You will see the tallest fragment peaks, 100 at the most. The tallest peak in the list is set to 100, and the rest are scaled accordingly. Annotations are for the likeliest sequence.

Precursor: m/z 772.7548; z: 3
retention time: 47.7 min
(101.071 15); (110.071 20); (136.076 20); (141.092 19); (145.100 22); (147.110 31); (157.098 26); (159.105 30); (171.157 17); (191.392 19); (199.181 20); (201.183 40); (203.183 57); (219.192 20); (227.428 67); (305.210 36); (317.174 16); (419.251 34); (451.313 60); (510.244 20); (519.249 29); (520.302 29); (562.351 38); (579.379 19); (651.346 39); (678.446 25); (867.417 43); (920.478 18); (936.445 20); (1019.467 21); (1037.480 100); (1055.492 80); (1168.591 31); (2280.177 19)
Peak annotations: y1 +K(itraq8) (451.313); y2 +Q (579.379); y3 +V (678.446); b1 +(itraq8)-N (419.251); b2 +T (520.302); b3 +M (651.346); b5 +TD (867.417); b7 +ST (1055.492); b8 +I (1168.591); y2-17 (562.351); b6-18 (936.445); b7-18 (1037.480); imm. Q (101.071); intact tag (305.210)
Peptide call: (itraq8)-NTMTDSTILLEDVQK(itraq8)
Probability: 99%
Other contenders: nothing close
Error: -3.4 ppm; Intensity explained: 52%; Cleavages seen: 9 of 14; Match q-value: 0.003; Measured neutral mass: 2315.243 Da

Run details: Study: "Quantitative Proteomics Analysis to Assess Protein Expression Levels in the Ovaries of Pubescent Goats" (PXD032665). Material from Capra hircus was analysed. Sample conditions: strain: Anhui white goat; material: ovary; itraq mix: prepubertal and pubertal ovaries. Digestion of the proteins employed trypsin. Instrument: Q Exactive HF.